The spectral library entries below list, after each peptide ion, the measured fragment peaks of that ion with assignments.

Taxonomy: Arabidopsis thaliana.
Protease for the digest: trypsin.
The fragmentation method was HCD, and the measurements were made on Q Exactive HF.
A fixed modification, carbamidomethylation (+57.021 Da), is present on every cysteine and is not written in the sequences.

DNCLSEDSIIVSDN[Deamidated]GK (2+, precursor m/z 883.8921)
	133.0433(294) immonium C(cam)
	136.0756(77)
	155.4722(61)
	173.8091(63)
	204.1340(300) y_2
	230.0776(235) b_2
	246.1286(73) CL-CO internal
	247.1048(84)
	274.1216(73) CL internal
	299.0984(374)
	302.0959(655)
	319.1614(317) y_3
	343.6353(72)
	390.1087(742) b_3
	412.1839(362)
	434.1857(132) y_4
	503.2030(78)
	521.2204(999) y_5
	536.1252(64)
	541.9704(78)
	620.2894(528) y_6
	732.8409(82)
	733.3726(380) y_7
	755.3920(86)
	913.5345(74)
	933.4950(102) y_9
	999.3933(75)
	1048.5204(145) y_10
	1177.5675(284) y_11
	1264.5934(665) y_12
	1377.6664(142) y_13
Match probability: 0.99